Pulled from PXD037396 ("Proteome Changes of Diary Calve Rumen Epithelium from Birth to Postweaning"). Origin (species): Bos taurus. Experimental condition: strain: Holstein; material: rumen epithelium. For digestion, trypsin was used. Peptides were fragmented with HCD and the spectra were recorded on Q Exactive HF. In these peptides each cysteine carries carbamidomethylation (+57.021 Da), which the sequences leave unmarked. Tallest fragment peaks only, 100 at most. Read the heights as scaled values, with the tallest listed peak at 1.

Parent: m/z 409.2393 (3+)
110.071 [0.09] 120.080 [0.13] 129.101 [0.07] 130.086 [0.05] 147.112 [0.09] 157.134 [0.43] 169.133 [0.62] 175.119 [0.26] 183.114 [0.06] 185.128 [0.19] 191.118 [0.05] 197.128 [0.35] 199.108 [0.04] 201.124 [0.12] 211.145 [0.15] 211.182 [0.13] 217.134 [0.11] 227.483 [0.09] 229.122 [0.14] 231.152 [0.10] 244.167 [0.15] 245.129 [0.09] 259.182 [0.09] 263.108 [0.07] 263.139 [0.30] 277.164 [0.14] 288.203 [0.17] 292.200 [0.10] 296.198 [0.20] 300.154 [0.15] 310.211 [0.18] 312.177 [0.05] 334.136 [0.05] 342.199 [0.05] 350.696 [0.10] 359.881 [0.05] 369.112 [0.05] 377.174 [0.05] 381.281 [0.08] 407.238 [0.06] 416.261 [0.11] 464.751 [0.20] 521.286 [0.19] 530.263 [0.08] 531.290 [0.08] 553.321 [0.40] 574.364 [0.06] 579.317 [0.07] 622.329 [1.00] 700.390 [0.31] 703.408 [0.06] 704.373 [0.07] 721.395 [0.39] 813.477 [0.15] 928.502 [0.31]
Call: LAIDLFHQIR [99%]
Share of listed intensity explained: 39%
Backbone bonds with an ion: 8 of 9
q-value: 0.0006
Cleavage: one end was not made by the enzyme
Stretches of unproven order: L1-A2
Explained peaks:
  175.119 y1
  288.203 y2
  416.261 y3
  553.321 y4
  277.164 y4²⁺
  700.390 y5
  350.696 y5²⁺
  813.477 y6
  407.238 y6²⁺
  928.502 y7
  464.751 y7²⁺
  521.286 y8²⁺
  185.128 b2
  157.134 a2
  300.154 internal AID
  342.199 internal IDL
  110.071 immonium H
  120.080 immonium F